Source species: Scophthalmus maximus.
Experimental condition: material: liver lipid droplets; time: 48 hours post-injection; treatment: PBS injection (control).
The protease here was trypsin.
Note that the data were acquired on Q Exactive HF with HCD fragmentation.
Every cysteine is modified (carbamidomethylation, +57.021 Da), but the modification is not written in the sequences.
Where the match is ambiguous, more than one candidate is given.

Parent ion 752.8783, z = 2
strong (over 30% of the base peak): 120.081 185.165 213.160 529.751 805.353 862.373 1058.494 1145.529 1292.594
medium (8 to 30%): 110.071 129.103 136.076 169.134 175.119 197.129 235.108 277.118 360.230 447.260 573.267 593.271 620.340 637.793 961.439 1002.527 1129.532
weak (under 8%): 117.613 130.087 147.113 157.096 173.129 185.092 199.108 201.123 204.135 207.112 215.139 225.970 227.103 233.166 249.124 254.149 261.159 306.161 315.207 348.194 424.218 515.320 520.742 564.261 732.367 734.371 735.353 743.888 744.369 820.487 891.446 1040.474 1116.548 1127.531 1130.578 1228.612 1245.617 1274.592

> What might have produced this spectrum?
VIFSPVGPDGTEMR
Match confidence: very strong

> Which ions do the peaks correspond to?
immonium F 120.081, internal VG-CO 129.103, internal VG 157.096, internal PV-CO 169.134, y1 175.119, internal SP 185.092, a2 185.165, internal PV 197.129, internal FS-CO 207.112, b2 213.160, internal IF-CO 233.166, internal FS 235.108, internal PVG 254.149, internal IF 261.159, y2 306.161, internal IFS 348.194, b3 360.230, b4 447.260, y10-H2O++ 520.742, y10++ 529.751, y11-H2O++ 564.261, y11++ 573.267, y5 593.271, y12-H2O++ 637.793, p-NH3++ 744.369, y7 805.353, y8 862.373, y9 961.439, y10 1058.494, y11 1145.529, y12-H2O 1274.592, y12 1292.594

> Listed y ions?
y1, y2, y5, y7, y8, y9, y10, y11 and y12.

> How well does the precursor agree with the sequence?
The deviation from the calculated m/z of 752.8769 is +1.9 ppm.